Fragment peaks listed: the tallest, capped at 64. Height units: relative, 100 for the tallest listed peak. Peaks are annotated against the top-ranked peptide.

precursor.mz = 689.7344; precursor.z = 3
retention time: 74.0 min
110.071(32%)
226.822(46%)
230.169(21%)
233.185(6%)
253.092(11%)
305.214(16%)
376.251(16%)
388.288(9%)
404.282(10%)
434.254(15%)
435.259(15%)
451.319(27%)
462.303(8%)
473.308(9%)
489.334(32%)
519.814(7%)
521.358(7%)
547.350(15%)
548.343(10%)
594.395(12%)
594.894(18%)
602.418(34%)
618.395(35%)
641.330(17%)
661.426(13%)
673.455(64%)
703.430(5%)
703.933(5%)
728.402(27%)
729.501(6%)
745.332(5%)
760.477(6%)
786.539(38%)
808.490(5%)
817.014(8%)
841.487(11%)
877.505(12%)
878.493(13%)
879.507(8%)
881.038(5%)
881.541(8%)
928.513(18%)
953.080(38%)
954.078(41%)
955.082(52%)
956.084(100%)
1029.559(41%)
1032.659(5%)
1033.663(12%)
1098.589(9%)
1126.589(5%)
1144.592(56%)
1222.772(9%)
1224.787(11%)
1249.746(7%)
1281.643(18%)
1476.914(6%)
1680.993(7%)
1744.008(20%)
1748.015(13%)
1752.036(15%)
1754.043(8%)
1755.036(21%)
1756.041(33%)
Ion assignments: Imm-H (110.07), tag ion (305.21), b1 (376.25), b6++ (462.30), b2 (489.33), b7++ (519.81), b3 (602.42), y13++ (641.33), b4 (673.46), y8 (728.40), b5 (786.54), y9 (841.49), y10 (928.51), y11 (1029.56), y12-H2O (1126.59), y12 (1144.59), y13 (1281.64)
Best match: [+304.2071]-AIIAIHN[+0.9840]TSLGPALGGTR (99%)
Modifications: a TMTpro tag on the N-terminus and deamidation on N7; Explained intensity: 37%; Precursor neutral mass: 2066.181 Da

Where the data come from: The proteins were cleaved with trypsin. Spectra were acquired on Orbitrap Fusion Lumos.